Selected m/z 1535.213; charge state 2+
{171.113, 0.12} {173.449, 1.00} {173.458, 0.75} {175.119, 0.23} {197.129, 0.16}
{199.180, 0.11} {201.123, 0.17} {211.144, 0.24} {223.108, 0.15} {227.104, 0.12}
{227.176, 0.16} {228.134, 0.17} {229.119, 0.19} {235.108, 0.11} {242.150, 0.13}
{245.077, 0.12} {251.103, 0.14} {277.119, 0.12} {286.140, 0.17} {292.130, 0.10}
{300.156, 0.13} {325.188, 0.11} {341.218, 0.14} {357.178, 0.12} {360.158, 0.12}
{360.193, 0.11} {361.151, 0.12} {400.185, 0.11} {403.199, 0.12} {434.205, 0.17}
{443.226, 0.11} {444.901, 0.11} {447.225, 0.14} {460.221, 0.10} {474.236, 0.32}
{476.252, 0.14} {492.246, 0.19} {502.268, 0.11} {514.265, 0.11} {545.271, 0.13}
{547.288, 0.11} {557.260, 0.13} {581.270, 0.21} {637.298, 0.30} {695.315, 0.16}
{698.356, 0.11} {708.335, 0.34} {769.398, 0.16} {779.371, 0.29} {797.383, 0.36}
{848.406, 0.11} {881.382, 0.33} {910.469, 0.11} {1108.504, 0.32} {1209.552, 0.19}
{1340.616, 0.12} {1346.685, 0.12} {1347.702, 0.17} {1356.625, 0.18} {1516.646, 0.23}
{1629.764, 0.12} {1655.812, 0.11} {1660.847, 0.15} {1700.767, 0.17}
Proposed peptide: SYIGAYAAIMGGVDAIC(cam)FTGGIGENSSMTR, fairly confident
Elemental formula: C131H205N35O44S3
Monoisotopic mass: 3068.4042 Da
Cleavages seen: 13 of 29
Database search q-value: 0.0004
Protein match: Acetate kinase (ackA, Q8RED7)
Location: 311-340
Taxon: Fusobacterium nucleatum
Peak assignments:
mz,ion
175.119,y1
223.108,a2
228.134,GGI internal
242.150,IGA internal
251.103,b2
286.140,VDA internal
292.130,GAY internal
300.156,DAI internal
357.178,GIGE internal
403.199,b4-18
474.236,b5-18
492.246,b5
581.270,y5
637.298,b6-18
695.315,y6
708.335,b7-18
779.371,b8-18
797.383,b8
881.382,y8
910.469,b9
1108.504,y11
1209.552,y12
1356.625,y13
1516.646,y14
1700.767,y16

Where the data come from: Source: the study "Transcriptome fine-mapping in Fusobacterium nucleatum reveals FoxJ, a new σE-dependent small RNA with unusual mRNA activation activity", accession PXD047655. Species of origin: Fusobacterium nucleatum subsp. nucleatum ATCC 23726. Conditions of this sample: strain: ATCC 23726; material: cells; genome: NZ_CP028109.1. Cleavage enzyme: trypsin. Instrument and fragmentation method: Orbitrap Fusion, HCD.